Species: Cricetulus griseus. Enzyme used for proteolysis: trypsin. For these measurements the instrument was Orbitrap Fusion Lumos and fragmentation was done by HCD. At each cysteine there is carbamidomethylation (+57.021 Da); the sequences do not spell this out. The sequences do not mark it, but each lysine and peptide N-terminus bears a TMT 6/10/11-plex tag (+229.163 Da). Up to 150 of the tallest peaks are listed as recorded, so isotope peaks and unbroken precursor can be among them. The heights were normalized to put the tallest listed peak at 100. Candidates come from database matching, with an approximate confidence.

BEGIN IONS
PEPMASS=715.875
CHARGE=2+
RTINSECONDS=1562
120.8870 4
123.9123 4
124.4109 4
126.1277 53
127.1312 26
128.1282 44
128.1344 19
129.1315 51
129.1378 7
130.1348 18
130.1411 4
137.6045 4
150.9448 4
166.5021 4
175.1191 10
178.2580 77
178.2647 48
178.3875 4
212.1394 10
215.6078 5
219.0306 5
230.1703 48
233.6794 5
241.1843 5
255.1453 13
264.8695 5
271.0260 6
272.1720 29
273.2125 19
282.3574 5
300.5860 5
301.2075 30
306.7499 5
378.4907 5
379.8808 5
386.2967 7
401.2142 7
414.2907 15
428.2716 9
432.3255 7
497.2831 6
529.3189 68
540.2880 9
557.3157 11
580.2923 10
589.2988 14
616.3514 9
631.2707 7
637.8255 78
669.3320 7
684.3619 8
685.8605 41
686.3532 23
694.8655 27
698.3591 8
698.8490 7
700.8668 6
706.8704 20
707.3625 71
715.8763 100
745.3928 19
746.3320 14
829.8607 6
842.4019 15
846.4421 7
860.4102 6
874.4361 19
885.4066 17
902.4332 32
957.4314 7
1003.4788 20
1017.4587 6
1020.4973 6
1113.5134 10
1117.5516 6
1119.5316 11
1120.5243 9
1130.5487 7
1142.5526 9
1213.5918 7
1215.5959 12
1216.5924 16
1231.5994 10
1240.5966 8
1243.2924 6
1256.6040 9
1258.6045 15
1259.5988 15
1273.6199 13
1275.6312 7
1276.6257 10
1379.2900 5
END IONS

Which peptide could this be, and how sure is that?
- ALDSEEERPR (prob. 99%)

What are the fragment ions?
| m/z | ion |
|---|---|
| 126.1277 | reporter ion |
| 127.1312 | reporter ion |
| 128.1282 | reporter ion |
| 128.1344 | reporter ion |
| 129.1315 | reporter ion |
| 129.1378 | reporter ion |
| 130.1348 | reporter ion |
| 130.1411 | reporter ion |
| 175.1191 | y1 |
| 230.1703 | cleaved tag |
| 255.1453 | y2-NH3 |
| 272.1720 | y2 |
| 273.2125 | a1 |
| 301.2075 | b1 |
| 386.2967 | a2 |
| 414.2907 | b2 |
| 428.2716 | y3 |
| 529.3189 | b3 |
| 540.2880 | y4-NH3 |
| 557.3157 | y4 |
| 580.2923 | b8++ |
| 616.3514 | b4 |
| 669.3320 | y5-NH3 |
| 686.3532 | y5 |
| 706.8704 | precursor-H2O++ |
| 707.3625 | precursor-NH3++ |
| 715.8763 | precursor++ |
| 745.3928 | b5 |
| 846.4421 | a6 |
| 874.4361 | b6 |
| 885.4066 | y7-NH3 |
| 902.4332 | y7 |
| 1003.4788 | b7 |
| 1017.4587 | y8 |
| 1113.5134 | y9-NH3 |
| 1130.5487 | y9 |
| 1142.5526 | b8-NH3 |